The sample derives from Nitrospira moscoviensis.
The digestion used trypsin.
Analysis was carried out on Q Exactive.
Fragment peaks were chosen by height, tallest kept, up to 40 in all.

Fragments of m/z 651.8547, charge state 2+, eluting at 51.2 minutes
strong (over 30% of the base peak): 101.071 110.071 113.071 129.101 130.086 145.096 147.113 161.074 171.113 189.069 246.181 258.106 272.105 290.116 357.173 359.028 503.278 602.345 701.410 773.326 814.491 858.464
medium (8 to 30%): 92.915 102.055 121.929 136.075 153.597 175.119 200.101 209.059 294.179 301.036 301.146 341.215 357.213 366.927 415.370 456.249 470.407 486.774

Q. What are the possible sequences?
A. GMTAQLVVEQVK
Probability correct: 99%

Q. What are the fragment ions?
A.
Imm-Q	101.071
Imm-E	102.055
y1-H2O+	129.101
y1-NH3+	130.086
y1+	147.113
a2+	161.074
b2+	189.069
int AQ	200.101
y2+	246.181
int EQ	258.106
b3-H2O+	272.105
b3+	290.116
int TAQ	301.146
int QLV	341.215
int VEQ	357.173
y3-NH3+	357.213
y4+	503.278
y5+	602.345
y6+	701.410
y7+	814.491

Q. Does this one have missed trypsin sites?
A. No missed cleavages.

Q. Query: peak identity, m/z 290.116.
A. The signal at m/z 290.116 is annotated b3+: the first 3 residues (GMT), charge 1+.